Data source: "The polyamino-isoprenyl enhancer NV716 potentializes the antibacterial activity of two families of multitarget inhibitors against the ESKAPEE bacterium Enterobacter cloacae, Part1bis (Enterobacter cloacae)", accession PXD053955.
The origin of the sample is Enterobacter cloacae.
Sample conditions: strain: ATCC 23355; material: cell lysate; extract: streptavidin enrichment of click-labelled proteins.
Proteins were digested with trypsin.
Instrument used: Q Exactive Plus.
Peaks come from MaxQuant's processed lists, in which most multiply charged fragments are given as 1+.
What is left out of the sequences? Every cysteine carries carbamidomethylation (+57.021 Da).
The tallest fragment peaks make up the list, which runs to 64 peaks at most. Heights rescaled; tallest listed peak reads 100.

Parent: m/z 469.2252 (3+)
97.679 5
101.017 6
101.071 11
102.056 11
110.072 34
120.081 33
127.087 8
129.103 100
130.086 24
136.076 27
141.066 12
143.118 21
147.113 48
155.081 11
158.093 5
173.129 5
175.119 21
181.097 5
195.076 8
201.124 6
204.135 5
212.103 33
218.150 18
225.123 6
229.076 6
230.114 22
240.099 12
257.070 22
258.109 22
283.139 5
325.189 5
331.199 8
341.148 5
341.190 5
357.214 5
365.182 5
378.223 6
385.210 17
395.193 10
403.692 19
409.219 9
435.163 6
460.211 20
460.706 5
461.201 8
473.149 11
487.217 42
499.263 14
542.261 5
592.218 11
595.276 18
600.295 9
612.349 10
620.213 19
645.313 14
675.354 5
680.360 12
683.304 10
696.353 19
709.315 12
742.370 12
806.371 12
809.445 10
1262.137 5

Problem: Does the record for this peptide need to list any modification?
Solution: Yes. Modification list: oxidation on M11.

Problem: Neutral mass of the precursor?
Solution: By the relation M = (m/z − 1.00728) × 3, M is 1404.654 Da.

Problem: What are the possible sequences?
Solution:
1) TQQEIPNAETM[Oxidation]K, 99%

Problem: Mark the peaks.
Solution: {"imm Q": 101.071, "imm E": 102.056, "y1-H2O": 129.103, "y1-NH3": 130.086, "y1": 147.113, "b2-H2O": 212.103, "b2": 230.114, "int PNA": 283.139, "int IPN": 325.189, "y3-CH4SO": 331.199, "b3-NH3": 341.148, "y3": 395.193, "y7++": 403.692, "b4": 487.217, "y5": 595.276, "b5": 600.295, "y6": 709.315, "y7-CH4SO": 742.370, "y7": 806.371}

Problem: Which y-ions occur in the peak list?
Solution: y1, y3, y5, y6 and y7.

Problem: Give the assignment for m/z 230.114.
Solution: The peak at m/z 230.114 is the ion b2, which here means the first 2 residues (TQ), charge 1+.

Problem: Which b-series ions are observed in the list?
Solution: b2, b4 and b5.

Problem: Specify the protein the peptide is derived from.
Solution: Uridine phosphorylase (udp, A0A0P8J701), residues 224 to 235 (shared; other genes: 1).